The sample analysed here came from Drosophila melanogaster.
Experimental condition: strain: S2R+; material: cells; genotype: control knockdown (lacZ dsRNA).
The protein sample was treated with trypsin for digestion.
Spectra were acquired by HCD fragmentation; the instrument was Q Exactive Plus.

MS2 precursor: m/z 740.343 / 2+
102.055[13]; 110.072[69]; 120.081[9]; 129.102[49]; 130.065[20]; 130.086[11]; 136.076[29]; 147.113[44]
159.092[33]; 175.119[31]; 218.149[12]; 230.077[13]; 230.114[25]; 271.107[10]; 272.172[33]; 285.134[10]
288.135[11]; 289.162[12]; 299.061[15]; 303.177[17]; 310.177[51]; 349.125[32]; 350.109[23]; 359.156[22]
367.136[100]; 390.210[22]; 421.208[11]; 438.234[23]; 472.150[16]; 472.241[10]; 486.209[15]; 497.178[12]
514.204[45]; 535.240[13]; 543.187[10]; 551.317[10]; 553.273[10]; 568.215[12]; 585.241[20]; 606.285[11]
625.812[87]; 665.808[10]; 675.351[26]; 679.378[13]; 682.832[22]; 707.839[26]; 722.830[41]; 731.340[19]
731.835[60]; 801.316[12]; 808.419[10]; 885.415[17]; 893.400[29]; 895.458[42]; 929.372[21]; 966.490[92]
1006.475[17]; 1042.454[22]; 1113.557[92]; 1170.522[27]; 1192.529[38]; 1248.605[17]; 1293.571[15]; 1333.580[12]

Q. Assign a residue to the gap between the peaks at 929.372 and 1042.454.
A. The distance between the peaks is 113.082, which fits the residue mass of leucine or isoleucine (L/I), 113.084.

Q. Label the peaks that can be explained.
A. [(147.113, "y1"), (310.177, "y2"), (438.234, "y3"), (551.317, "y4"), (679.378, "y5"), (808.419, "y6"), (895.458, "y7"), (966.490, "y8"), (1113.557, "y9"), (625.812, "y10(2+)"), (682.832, "y11(2+)"), (230.077, "b2"), (367.136, "b3"), (514.204, "b4"), (585.241, "b5"), (801.316, "b7"), (929.372, "b8"), (1042.454, "b9"), (1170.522, "b10"), (1333.580, "b11"), (129.102, "y1-H2O"), (130.086, "y1-NH3"), (421.208, "y3-NH3"), (349.125, "b3-H2O"), (350.109, "b3-NH3"), (497.178, "b4-NH3"), (568.215, "b5-NH3"), (486.209, "a4"), (731.340, "prec-H2O(2+)"), (731.835, "prec-NH3(2+)"), (285.134, "int(HF)"), (102.055, "immonium E"), (110.072, "immonium H"), (120.081, "immonium F"), (136.076, "immonium Y")]

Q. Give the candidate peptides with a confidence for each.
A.
- DNHFASEQLQYK (90%)

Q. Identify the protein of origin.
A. Karst, isoform E (kst, A8JNJ6), residues 3109 to 3120.

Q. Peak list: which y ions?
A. y1, y2, y3, y4, y5, y6, y7, y8, y9, y10 and y11.